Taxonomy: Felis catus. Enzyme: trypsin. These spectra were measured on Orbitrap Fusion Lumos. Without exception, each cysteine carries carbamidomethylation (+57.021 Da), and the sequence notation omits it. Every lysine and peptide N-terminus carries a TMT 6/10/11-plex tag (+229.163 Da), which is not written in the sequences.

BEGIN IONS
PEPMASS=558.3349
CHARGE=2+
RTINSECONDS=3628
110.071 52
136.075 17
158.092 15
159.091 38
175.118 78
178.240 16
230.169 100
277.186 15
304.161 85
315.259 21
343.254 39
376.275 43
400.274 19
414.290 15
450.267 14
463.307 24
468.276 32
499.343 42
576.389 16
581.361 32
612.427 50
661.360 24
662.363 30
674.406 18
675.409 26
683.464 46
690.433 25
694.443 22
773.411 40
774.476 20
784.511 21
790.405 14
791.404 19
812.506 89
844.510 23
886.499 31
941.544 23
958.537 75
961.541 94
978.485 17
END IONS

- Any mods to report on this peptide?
  No modification to report.

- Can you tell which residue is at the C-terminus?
  Arginine, written R.

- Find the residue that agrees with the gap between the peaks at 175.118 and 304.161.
  Subtraction gives 129.043, which matches the residue mass of glutamate (E) (129.043).

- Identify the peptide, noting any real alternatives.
  LGVLAEER, probability 99%

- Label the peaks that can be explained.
  - 158.092: y1-NH3
- 175.118: y1
- 230.169: tag ion
- 304.161: y2
- 315.259: a1
- 343.254: b1
- 400.274: b2
- 499.343: b3
- 612.427: b4
- 683.464: b5
- 773.411: y7
- 784.511: a6
- 812.506: b6
- 941.544: b7
Likely also present: IAPYVAHNLSK, 3+, precursor 557.67. Ions: y1 376.275, b2 414.290, y2 463.307, y3 576.389, b4 674.406, y4 690.433, b6 844.510